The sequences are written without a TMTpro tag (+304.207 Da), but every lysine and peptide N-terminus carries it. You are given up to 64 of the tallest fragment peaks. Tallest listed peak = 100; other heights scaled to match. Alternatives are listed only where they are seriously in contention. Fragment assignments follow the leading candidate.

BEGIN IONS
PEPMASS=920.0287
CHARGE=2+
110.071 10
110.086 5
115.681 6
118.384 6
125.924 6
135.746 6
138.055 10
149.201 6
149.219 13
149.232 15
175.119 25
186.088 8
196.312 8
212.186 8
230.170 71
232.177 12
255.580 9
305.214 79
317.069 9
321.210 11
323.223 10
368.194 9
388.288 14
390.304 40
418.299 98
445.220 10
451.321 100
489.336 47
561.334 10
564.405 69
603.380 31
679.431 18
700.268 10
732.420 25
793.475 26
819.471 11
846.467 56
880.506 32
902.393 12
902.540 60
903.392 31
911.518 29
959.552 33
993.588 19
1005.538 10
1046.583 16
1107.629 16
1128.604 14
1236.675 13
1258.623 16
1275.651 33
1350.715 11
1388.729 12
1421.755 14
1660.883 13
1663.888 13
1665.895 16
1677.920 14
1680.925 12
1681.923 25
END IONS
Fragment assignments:
451.321 → y1 +K
564.405 → y2 +L
679.431 → y3 +D
793.475 → y4 +N
880.506 → y5 +S
993.588 → y6 +L
1107.629 → y7 +N
1236.675 → y8 +E
1350.715 → y9 +N
1421.755 → y10 +A
418.299 → b1 +L
489.336 → b2 +A
603.380 → b3 +N
732.420 → b4 +E
846.467 → b5 +N
959.552 → b6 +L
1046.583 → b7 +S
1275.651 → b9 +ND
1388.729 → b10 +L
1258.623 → b9-NH3
390.304 → a1
911.518 → parent-NH3++
186.088 → internal AN
305.214 → whole tag
Candidate: LANENLSNDLK
How sure: confident, 99%
Modified residues: only the fixed ones | Formula: C67[13C]14H137N17[15N]4O26 | Precursor error: +1.8 ppm | Matched intensity: 61% | Protein match: Quinone oxidoreductase (Cryz, P47199) | Location: 227-237

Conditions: Organism(s): Mus musculus. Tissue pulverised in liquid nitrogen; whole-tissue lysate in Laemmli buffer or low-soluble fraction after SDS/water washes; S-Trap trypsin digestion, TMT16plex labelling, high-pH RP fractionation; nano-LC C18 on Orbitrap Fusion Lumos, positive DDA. The sample: strain: C57BL/6J; genotype: wild type; mixed in run: ages 6, 15, 24 and 30 months. Proteolysis was carried out with trypsin. MS instrument: Orbitrap Fusion Lumos.